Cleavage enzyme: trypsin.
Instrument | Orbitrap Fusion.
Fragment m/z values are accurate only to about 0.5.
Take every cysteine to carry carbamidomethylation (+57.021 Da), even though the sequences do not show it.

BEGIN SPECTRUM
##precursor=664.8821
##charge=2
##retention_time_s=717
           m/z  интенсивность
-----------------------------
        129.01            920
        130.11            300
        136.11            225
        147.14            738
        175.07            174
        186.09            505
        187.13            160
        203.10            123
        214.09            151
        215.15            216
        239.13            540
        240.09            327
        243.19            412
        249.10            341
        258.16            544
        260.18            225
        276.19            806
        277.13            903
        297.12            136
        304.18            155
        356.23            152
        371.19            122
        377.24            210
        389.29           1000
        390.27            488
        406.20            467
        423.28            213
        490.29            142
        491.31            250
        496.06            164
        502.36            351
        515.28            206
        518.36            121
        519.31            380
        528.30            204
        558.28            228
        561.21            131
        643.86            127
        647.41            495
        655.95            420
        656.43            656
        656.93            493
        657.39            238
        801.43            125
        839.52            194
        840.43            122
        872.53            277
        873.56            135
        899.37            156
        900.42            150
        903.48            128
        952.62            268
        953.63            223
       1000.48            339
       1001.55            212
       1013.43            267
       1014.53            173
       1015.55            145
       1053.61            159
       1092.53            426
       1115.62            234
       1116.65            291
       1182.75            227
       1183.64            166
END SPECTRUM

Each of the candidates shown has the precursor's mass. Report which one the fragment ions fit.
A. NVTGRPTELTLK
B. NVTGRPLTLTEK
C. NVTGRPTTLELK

Which one? B, NVTGRPLTLTEK. Matched ions (b and y): 9 for A, 14 for B and 11 for C.

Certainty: 99%
Labelled peaks:
  147.14 y1 +K
  276.19 y2 +E
  377.24 y3 +T
  490.29 y4 +L
  801.43 y7 +PLT
  1115.62 y10 +TGR
  558.28 y10++
  214.09 b2 +NV
  528.30 b5 +TGR
  839.52 b8 +PLT
  952.62 b9 +L
  1053.61 b10 +T
  1182.75 b11 +E
  129.01 y1-H2O
  297.12 b3-H2O
  186.09 a2
  655.95 precursor-H2O++
  840.43 b8 iso1
  1183.64 b11 iso1